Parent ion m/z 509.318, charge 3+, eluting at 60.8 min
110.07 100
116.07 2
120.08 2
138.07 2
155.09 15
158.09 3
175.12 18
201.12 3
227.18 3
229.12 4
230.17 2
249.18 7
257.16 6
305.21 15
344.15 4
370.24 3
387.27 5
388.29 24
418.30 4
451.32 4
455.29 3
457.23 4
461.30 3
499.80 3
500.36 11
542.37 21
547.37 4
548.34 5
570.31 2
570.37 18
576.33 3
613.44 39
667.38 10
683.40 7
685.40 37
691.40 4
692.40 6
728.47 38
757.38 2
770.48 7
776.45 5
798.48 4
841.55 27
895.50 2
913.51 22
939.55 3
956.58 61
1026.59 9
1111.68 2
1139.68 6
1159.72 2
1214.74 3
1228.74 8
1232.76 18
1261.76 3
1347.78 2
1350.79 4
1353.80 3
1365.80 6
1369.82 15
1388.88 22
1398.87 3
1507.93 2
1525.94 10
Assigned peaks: y1 at 175.12, y3 at 387.27, y4 at 500.36, y5 at 613.44, y6 at 728.47, y7 at 841.55, y8 at 956.58, y9 at 1388.88, b2 at 570.37, b3 at 685.40, b4 at 798.48, b5 at 913.51, b6 at 1026.59, b7 at 1139.68, y1-NH3 at 158.09, y2-NH3 at 257.16, y3-NH3 at 370.24, y8-NH3 at 939.55, b3-H2O at 667.38, b5-H2O at 895.50, a2 at 542.37, a4 at 770.48, a7 at 1111.68, parent at 1525.94, int(DI-CO) at 201.12, int(IL) at 227.18, int(DI) at 229.12, int(DID) at 344.15, int(IDIL) at 455.29, int(DIDI) at 457.23, int(K[TMTpro]D) at 548.34, int(K[TMTpro]DID) at 776.45, imm(H) at 110.07, tag ion at 305.21
Rank 1: HK[TMTpro]DIDILIVR
Certainty: 99%
Modified residues: a TMTpro tag on K2; Theoretical neutral mass: 1524.9313 Da; Matched intensity: 76%; Cleavages seen: 8 of 9; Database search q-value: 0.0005; Residues whose order the peaks leave open: I8-V9

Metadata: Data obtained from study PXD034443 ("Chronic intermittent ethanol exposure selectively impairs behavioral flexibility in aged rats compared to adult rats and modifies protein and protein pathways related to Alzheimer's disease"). The analysed material came from Rattus norvegicus. Recorded for this sample: material: hippocampus; time: young adult (8 weeks old at start); tmt mix: ethanol gavage and water gavage rats; fraction: 1. Digestion protease: trypsin. Instrument | Q Exactive HF.